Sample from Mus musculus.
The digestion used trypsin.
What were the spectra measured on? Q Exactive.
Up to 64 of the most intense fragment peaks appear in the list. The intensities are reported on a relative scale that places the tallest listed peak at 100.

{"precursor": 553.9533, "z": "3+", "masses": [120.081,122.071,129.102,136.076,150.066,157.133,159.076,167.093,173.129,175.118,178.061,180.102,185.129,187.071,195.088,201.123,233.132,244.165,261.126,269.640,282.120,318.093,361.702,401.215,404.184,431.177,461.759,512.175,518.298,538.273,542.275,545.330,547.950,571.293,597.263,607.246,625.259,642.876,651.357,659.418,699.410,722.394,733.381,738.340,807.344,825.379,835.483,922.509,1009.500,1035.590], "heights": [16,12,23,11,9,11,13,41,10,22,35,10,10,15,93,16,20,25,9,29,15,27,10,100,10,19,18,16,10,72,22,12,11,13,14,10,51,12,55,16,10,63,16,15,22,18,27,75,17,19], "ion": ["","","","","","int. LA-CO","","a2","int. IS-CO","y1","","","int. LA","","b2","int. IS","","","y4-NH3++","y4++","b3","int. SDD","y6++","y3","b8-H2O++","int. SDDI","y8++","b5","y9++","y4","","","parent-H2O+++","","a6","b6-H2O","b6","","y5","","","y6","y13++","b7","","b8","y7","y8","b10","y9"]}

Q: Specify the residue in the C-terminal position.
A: Arginine (R).

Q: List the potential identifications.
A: GHSDDIISLALHPER
Posterior probability: 99%
Other candidates: n/a

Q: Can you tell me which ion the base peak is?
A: m/z 401.215 is due to y3, that is, the last 3 residues (PER), charge 1+.

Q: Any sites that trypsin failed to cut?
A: None present.